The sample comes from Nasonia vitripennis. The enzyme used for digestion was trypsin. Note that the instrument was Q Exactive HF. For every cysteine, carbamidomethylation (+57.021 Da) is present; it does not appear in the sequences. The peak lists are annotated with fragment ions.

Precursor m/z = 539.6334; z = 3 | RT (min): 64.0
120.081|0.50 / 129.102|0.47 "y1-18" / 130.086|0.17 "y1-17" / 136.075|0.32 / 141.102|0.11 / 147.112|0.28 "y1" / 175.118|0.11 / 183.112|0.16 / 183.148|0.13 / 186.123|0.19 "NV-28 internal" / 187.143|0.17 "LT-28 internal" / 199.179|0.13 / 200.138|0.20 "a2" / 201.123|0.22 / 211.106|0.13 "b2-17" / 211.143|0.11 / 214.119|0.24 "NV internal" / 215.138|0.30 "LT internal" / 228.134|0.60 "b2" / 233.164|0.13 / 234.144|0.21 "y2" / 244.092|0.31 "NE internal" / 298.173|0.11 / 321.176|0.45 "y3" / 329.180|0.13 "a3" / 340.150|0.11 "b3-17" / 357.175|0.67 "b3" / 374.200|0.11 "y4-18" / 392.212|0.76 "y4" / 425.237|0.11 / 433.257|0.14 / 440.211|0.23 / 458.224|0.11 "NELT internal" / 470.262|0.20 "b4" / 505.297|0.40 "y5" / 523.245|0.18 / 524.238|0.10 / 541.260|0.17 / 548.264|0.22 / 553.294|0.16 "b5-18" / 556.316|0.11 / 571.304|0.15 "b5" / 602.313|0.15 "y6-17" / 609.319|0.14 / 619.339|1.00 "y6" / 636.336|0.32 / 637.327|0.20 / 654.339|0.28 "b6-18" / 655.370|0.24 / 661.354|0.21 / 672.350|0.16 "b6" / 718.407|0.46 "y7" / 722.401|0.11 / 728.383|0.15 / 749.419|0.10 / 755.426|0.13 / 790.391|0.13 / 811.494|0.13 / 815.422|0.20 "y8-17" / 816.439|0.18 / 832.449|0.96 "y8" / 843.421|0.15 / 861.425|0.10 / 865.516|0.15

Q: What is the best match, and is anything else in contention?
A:
- INELTTINVNIASSK [0.99]

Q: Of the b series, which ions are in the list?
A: b2, b3, b4, b5 and b6.